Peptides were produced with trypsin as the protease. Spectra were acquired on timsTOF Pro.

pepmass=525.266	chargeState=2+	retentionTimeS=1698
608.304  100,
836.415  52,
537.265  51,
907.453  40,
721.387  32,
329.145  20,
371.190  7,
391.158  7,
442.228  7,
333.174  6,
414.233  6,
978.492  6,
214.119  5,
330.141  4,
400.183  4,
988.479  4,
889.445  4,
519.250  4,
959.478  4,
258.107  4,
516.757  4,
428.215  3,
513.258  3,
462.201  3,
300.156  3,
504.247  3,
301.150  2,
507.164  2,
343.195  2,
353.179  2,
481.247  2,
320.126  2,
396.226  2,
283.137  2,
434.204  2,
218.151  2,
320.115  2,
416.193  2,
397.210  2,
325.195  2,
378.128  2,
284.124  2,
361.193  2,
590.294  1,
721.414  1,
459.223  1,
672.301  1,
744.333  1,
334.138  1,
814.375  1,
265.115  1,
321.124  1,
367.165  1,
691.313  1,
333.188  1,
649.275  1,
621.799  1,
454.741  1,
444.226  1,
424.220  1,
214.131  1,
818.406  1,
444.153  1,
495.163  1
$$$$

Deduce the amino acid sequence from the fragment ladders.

Taking the precursor at m/z 525.266 with its charge of 2+, we get a neutral mass of 1048.517 Da.

y ladder, starting at 19.018 for water plus a proton, read from the C-terminus:
y2 218.151: +199.133 = perhaps A + K (order unknown)
y3 333.174: +115.023 = D
y5 537.265: +204.091 = perhaps F + G (order unknown)
y6 608.304: +71.039 = A
y7 721.387: +113.083 = L/I
y8 836.415: +115.028 = D
y9 907.453: +71.038 = A
y10 978.492: +71.039 = A
Subtract the last y ion from the whole peptide (MH+): 71.03 = A

Series: b; read from: N-terminus; start: a proton (1.007):
b ion 214.119: +213.112 = perhaps G + R, or N + V (order unknown)
b ion 329.145: +115.026 = D
b ion 442.228: +113.083 = L/I
b ion 513.258: +71.030 = A

Result: AAADLA[gap 204.091]D[gap 199.133], incomplete where a mass is shown. Each L may be isoleucine.

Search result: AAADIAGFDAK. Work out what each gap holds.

Gap 204.091 -> GF (204.090)
Gap 199.133 -> AK (199.132)
Peptide mass: 1048.519 Da (calculated).

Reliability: 99%
Annotation:
y6: 608.304
y8: 836.415
y5: 537.265
y9: 907.453
y7: 721.387
b4: 329.145
AADI internal: 371.190
AGFD internal: 391.158
b5: 442.228
y3: 333.174
a5: 414.233
y10: 978.492
b3: 214.119
y9-H2O: 889.445
y5-H2O: 519.250
AAD internal: 258.107
parent-NH3(2+): 516.757
b6: 513.258
ADI internal: 300.156
a4: 301.150
GFD internal: 320.126
y2: 218.151
y7(2+): 361.193
y6-H2O: 590.294
FDA internal: 334.138
b9-H2O: 814.375
b5-H2O: 424.220
y8-H2O: 818.406